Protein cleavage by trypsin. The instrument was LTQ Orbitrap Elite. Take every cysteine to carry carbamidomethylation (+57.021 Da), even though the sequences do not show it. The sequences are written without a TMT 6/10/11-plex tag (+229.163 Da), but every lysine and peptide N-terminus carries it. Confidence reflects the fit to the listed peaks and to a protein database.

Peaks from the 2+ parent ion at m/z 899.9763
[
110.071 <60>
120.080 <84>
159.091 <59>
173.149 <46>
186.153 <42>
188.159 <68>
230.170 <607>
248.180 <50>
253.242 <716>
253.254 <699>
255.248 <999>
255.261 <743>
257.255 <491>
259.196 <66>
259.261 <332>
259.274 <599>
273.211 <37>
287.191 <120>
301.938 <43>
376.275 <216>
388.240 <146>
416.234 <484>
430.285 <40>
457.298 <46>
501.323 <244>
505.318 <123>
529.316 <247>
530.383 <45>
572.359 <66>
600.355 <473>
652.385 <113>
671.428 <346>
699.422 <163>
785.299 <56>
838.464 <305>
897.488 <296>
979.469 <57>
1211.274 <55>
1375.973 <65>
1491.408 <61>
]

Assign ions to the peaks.
120.080,F immonium
159.091,W immonium
230.170,tag ion
259.196,a(1)
287.191,b(1)
376.275,y(1)
388.240,a(2)
416.234,b(2)
501.323,a(3)
505.318,y(2)
529.316,b(3)
572.359,a(4)
600.355,b(4)
652.385,y(3)
671.428,a(5)
699.422,b(5)
838.464,y(4)
897.488,b(7)-CH4SO

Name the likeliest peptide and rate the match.
#1 GEIAVM(ox)DWFEK 0.99

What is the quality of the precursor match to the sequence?
Error in ppm: +0.2 (calculated m/z 899.9761).

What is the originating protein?
Granulins domain-containing protein (MGAL_10B073416, A0A8B6EV71), residues 424 to 434 (other genes whose proteins hold it: 3).

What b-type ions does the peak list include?
b1, b2, b3, b4 and b5.